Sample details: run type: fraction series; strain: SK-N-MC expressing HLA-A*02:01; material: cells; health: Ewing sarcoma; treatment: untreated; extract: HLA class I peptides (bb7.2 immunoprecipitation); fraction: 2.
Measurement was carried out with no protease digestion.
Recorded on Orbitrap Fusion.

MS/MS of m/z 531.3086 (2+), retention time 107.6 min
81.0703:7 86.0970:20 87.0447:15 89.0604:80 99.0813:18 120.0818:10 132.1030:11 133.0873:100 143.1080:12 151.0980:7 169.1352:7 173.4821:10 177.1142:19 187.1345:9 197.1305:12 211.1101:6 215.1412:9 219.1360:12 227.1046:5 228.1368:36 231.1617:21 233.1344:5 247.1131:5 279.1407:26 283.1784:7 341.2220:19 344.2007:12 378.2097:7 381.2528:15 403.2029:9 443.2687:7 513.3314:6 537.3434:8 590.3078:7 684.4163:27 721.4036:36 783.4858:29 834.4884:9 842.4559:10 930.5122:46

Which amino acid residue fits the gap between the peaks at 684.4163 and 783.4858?
Spacing 99.0695 -> valine (V), residue mass 99.0684.

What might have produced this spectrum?
VQIPVFVM(+15.99)I [0.99]

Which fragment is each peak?
721.4036 (y6), 228.1368 (b2), 783.4858 (b7), 684.4163 (b6), 279.1407 (y2), 86.0970 (imm L/I), 341.2220 (b3), 344.2007 (int PVF), 197.1305 (int PV), 132.1030 (y1), 120.0818 (imm F), 215.1412 (y2-CH4SO), 834.4884 (y7), 537.3434 (b5), 443.2687 (int PVFV), 378.2097 (y3), 590.3078 (int PVFVM(+15.99)), 169.1352 (int PV-CO), 211.1101 (b2-NH3), 247.1131 (int VM(+15.99))

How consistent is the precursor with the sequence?
+3.3 ppm, based on a calculated m/z of 531.3068.

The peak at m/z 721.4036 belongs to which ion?
The peak at m/z 721.4036 is y6: the last 6 residues (PVFVMI), charge 1+.